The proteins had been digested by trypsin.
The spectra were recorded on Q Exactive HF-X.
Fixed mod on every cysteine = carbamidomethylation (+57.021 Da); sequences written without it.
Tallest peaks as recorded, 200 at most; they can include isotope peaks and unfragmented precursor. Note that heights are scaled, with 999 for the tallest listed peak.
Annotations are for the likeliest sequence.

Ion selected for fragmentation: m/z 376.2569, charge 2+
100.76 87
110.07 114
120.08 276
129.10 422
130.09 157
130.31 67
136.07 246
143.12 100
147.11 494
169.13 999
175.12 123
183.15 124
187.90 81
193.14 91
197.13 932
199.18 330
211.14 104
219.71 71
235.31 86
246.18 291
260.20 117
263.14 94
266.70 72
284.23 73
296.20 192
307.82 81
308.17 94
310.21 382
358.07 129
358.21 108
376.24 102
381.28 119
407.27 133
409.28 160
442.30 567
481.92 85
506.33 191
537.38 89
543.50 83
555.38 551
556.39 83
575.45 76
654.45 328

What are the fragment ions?
- 147.11: y1
- 246.18: y2
- 442.30: y4
- 555.38: y5
- 654.45: y6
- 197.13: b2
- 310.21: b3
- 407.27: b4
- 506.33: b5
- 129.10: y1-18
- 130.09: y1-17
- 169.13: a2
- 183.15: internal LP-28
- 211.14: internal LP
- 296.20: internal PVV
- 409.28: internal VLPV
- 556.39: y5 13C

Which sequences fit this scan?
PVLPVVK, 0.99

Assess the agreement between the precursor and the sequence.
With a calculated m/z of 376.2575, the error comes to -1.5 ppm.

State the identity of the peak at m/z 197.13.
The signal at m/z 197.13 corresponds to b2, namely the first 2 residues (PV), charge 1+.

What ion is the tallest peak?
Assignment for m/z 169.13: a2, i.e. the first 2 residues (PV), charge 1+, minus CO.